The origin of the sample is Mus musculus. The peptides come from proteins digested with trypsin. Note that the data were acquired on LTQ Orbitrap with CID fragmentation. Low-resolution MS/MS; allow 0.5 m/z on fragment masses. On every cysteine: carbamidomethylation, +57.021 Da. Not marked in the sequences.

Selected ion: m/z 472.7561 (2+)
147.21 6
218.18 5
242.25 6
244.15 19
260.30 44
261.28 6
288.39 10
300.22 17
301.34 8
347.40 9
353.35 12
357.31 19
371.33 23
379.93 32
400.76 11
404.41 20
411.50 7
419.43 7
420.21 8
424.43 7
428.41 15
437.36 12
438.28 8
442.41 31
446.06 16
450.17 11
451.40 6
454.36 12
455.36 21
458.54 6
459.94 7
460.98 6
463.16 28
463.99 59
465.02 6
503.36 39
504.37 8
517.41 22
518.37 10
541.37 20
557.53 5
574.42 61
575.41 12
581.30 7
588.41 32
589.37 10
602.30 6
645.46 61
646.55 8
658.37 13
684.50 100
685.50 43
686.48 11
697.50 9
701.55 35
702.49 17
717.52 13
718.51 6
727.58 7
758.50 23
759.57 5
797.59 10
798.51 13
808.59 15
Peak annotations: 147.21 y1 +K | 260.30 y2 +L | 357.31 y3 +P | 517.41 y4 +C | 645.46 y5 +Q | 702.49 y6 +G | 300.22 b3 +KNG | 428.41 b4 +Q | 588.41 b5 +C | 798.51 b7 +PL | 242.25 y2-H2O | 463.99 precursor-H2O(2+) | 518.37 y4 13C | 589.37 b5 13C | 646.55 y5 13C
Possible peptides:
- KNGQCPLK, moderate
Observed mass: 943.498 Da